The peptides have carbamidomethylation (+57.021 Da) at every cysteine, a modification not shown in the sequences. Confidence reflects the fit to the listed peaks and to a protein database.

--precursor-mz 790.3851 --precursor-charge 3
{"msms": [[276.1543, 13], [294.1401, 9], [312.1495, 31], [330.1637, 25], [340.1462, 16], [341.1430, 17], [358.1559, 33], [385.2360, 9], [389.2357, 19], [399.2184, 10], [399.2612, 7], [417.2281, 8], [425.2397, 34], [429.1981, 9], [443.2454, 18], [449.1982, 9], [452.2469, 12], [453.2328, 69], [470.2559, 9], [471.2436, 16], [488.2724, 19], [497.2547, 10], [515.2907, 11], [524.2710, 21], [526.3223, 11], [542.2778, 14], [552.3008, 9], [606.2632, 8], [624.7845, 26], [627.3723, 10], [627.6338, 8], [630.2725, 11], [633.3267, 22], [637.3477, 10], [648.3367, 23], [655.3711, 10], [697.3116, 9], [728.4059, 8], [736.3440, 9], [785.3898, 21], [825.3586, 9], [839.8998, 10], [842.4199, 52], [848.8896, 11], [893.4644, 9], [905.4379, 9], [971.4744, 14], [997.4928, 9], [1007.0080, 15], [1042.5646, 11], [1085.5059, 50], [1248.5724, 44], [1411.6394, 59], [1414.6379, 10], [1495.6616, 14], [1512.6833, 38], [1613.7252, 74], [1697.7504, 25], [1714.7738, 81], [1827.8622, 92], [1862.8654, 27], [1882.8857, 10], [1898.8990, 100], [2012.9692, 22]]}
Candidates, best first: {"EN[+0.9840]LLALTTTYYNEGHCVLEK": 0.98}
PTMs: deamidation on N2 | Molecular formula: C104H161N25O36S | Theoretical neutral mass: 2368.1257 Da | Mass error: +3.3 ppm | Bonds covered: 15 of 19 | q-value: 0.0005 | Source protein: Epididymal-specific lipocalin-5 (Lcn5, A2AJB7) | Protein positions: 74-93 | Taxon: Mus musculus | Observed mass: 2368.133 Da | Residues the ladder does not order: E1-L3, C16-V17, E19-K20
Labelled peaks: y2 at 276.15, a3 at 330.16, b3-18 at 340.15, b3 at 358.16, y3 at 389.24, internal LALT at 399.26, b4-18 at 453.23, b4 at 471.24, b5-18 at 524.27, b5 at 542.28, y10^2 at 624.78, a6 at 627.37, b6-18 at 637.35, y5 at 648.34, b6 at 655.37, y11-18^2 at 697.31, y6 at 785.39, y7 at 842.42, y14-18^2 at 848.89, y15-18^2 at 905.44, y8 at 971.47, y17-18^2 at 997.49, y9 at 1085.51, y10 at 1248.57, y11 at 1411.64, y12-17 at 1495.66, y12 at 1512.68, y13 at 1613.73, y14-17 at 1697.75, y14 at 1714.77, y15 at 1827.86, y16 at 1898.90

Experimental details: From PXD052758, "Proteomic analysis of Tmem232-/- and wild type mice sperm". This sample is of Mus musculus origin. Recorded for this sample: material: sperm from caudal epididymis; time: 8 weeks old; multiplexed genotypes: Tmem232 knockout and wild type. Proteins were digested with trypsin. Instrument = timsTOF Pro. Charge deconvolution was applied to those fragments whose charge was readable.